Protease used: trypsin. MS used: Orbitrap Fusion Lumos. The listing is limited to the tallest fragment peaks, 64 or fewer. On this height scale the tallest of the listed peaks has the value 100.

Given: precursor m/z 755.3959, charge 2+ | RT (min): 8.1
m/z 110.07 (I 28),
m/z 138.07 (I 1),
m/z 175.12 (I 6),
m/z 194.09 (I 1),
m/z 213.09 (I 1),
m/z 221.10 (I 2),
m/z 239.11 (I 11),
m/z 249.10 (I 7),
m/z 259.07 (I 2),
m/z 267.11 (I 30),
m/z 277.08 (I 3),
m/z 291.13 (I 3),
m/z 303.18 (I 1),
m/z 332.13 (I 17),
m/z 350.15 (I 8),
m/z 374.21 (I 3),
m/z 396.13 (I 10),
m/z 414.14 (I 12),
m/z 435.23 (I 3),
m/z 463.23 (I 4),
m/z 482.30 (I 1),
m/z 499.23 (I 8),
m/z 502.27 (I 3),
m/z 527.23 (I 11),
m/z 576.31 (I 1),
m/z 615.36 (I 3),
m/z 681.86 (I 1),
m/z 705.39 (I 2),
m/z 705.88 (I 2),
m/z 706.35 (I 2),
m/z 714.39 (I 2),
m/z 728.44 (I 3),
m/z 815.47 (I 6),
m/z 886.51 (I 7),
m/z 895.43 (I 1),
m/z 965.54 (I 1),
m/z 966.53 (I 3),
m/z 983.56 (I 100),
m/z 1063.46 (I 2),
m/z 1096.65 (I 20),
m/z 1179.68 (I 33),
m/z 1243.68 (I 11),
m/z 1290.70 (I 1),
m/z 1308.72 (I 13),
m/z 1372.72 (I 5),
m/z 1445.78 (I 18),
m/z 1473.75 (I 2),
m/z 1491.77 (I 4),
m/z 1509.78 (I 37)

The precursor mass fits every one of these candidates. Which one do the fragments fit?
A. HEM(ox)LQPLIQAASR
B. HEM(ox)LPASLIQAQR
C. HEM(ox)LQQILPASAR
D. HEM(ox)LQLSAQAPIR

Pick B, HEM(ox)LPASLIQAQR. Matching the b and y ions to the spectrum gives 8 for A, 16 for B, 8 for C and 8 for D.

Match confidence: 0.99
Annotated peaks: 175.12 y(1); 303.18 y(2); 374.21 y(3); 502.27 y(4); 615.36 y(5); 728.44 y(6); 815.47 y(7); 886.51 y(8); 983.56 y(9); 1096.65 y(10); 1243.68 y(11); 1372.72 y(12); 267.11 b(2); 414.14 b(3); 527.23 b(4); 895.43 b(8); 965.54 y(9)-H2O; 966.53 y(9)-NH3; 1179.68 y(11)-CH4SO; 1308.72 y(12)-CH4SO; 249.10 b(2)-H2O; 350.15 b(3)-CH4SO; 396.13 b(3)-H2O; 463.23 b(4)-CH4SO; 239.11 a(2); 499.23 a(4); 1509.78 prec; 259.07 internal EM(ox)-H2O; 277.08 internal EM(ox); 482.30 internal PASLI; 110.07 Imm-H